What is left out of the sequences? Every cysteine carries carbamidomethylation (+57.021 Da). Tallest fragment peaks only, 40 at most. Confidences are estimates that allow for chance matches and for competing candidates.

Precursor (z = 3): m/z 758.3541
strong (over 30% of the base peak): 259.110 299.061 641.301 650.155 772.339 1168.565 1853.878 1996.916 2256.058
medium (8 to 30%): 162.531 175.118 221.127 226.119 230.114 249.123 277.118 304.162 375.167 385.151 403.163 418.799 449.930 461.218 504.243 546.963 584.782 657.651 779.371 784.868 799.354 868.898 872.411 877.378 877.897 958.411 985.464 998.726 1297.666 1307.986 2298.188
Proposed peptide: EFGSVNNDNKPIWMHAEER - fairly high, 90%
Formula: C98H145N29O32S
Error: +3.2 ppm
Intensity explained: 45%
Backbone bonds with an ion: 8 of 18
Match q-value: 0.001
Order not shown by the fragments: E1-F2, G3-K10, P11-I12, A16-E17
Peak identities:
ion	m/z
y(1)	175.118
a(2)	249.123
b(2)-H2O	259.110
b(2)	277.118
y(2)	304.162
b(4)-H2O	403.163
y(4)	504.243
y(9)(2+)	584.782
y(5)	641.301
y(6)	772.339
y(14)-NH3(2+)	868.898
y(7)	958.411
b(17)(2+)	985.464
y(9)	1168.565
y(17)	1996.916

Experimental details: The analysed material came from Carassius carassius. Sample details: material: brain; extract: phosphopeptides (TiO2 enrichment). The sample was digested using trypsin. Acquired on Q Exactive.